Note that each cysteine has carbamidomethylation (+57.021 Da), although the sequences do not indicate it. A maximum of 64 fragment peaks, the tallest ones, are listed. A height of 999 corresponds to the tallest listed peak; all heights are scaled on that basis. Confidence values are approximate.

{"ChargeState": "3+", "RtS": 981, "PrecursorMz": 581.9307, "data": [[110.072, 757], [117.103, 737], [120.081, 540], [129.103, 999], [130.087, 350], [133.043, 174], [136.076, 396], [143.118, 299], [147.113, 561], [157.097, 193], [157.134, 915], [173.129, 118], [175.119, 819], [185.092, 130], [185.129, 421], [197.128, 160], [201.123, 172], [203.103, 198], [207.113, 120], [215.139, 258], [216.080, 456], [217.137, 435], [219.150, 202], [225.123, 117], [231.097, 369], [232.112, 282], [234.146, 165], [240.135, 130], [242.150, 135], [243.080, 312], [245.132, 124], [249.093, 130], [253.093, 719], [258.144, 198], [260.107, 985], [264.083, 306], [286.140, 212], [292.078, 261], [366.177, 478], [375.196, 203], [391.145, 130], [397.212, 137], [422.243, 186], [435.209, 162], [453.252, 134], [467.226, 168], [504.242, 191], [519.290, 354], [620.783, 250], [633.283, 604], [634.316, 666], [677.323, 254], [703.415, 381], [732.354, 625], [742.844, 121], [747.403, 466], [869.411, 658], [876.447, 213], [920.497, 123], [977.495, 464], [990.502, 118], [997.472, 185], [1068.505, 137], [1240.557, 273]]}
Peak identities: 175.12 (y1) | 375.20 (y3) | 504.24 (y4) | 633.28 (y5) | 732.35 (y6) | 869.41 (y7) | 435.21 (y7^2) | 997.47 (y8) | 1068.51 (y9) | 677.32 (y12^2) | 742.84 (y13^2) | 260.11 (b2) | 391.15 (b3) | 1240.56 (b11) | 620.78 (b11^2) | 232.11 (a2) | 286.14 (int. LGD) | 366.18 (int. HVE) | 110.07 (H immonium) | 133.04 (C(cam) immonium)
Best hit: VCMLGDAQHVEEAER - 99%
Modifications: only the fixed ones
Precursor error: -0.8 ppm
Share of listed intensity explained: 35%
Measured neutral mass: 1742.770 Da
Order taken from the database: V1-C2, L4-D6, A13-E14

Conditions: Proteolytic enzyme: trypsin. Data acquired on Q Exactive.